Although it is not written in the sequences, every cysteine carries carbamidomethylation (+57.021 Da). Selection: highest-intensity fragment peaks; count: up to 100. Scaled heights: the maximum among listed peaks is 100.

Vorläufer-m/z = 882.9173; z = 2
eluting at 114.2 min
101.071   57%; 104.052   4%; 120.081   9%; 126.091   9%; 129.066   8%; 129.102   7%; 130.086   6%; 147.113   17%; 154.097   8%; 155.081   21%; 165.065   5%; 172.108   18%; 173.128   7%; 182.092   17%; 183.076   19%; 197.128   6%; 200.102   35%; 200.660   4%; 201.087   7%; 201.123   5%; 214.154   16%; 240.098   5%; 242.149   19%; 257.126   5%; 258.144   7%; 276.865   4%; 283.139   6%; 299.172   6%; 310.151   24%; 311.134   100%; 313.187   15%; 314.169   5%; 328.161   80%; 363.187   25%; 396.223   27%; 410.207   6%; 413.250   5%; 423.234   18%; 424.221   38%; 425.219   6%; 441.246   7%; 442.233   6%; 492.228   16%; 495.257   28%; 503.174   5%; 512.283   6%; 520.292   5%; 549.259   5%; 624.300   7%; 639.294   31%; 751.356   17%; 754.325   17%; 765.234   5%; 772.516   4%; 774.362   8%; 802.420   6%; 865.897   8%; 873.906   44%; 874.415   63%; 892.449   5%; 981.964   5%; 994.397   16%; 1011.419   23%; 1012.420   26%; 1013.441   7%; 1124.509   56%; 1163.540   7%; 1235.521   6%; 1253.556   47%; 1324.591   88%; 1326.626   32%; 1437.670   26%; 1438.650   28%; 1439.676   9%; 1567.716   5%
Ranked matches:
#1 QAQIAELQEDFESEK [99%]
Formula: C75H117N19O30 | Matched intensity: 77% | Source protein: Myosin-10 (MYH10, P35580) | Location: 1117-1131 | Neutral mass: 1763.820 Da | Order not fixed by the main ion series: Q1-A2, Q8-E9, S13-E14
Fragment annotation: a1 101.07, immonium F 120.08, y1-H2O 129.10, y1-NH3 130.09, y1 147.11, a2 172.11, b2-H2O 182.09, b2-NH3 183.08, b2 200.10, internal AE 201.09, internal QI-CO 214.15, internal QI 242.15, y2-H2O 258.14, b3-H2O 310.15, b3-NH3 311.13, internal AQI 313.19, internal IAE 314.17, b3 328.16, y3 363.19, a4 413.25, b4-H2O 423.23, b4-NH3 424.22, b4 441.25, y4 492.23, b5-NH3 495.26, b5 512.28, b6-NH3 624.30, y5 639.29, y6 754.33, y13-H2O++ 774.36, precursor-H2O++ 873.91, precursor-H2O++ 13C 874.42, y8-NH3 994.40, y8 1011.42, y8 13C 1012.42, y9 1124.51, y10 1253.56, y11 1324.59, y12 1437.67

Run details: Species: Homo sapiens. Conditions of this sample: method: Q Exactive, LC-MS/MS. The spectra were recorded with HCD fragmentation.